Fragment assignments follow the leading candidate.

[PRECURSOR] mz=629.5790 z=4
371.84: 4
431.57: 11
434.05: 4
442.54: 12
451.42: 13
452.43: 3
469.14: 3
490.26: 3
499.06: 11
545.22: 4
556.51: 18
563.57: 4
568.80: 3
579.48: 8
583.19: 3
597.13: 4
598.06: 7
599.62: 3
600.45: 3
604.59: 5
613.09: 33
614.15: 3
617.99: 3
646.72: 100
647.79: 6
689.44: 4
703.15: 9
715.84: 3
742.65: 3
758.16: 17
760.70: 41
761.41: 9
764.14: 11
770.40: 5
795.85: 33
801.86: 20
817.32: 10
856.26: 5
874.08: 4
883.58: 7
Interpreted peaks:
- 646.72: y8++
- 760.70: y10++
- 613.09: b11++
- 556.51: b10++
- 451.42: y1+
- 442.54: b8++
- 499.06: b9++
- 817.32: y11++
- 703.15: y9++
- 883.58: b8+
- 770.40: b7+
- 452.43: y1+ isotope
- 742.65: y3+
Possible peptides:
1. SHNNFVAILDLPEGEHQYK[TMTpro] (99%)
Monoisotopic mass: 2514.2828 Da; Precursor error: +1.6 ppm; Bond coverage: 7 of 18; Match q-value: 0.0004; Organism: Homo sapiens

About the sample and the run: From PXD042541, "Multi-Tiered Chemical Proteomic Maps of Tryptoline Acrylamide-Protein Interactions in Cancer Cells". The material is from Homo sapiens. Recorded for this sample: strain: Ramos; material: cells. Proteins were subjected to digestion with trypsin. Frag. method: CID. Fragment m/z values are accurate only to about 0.5.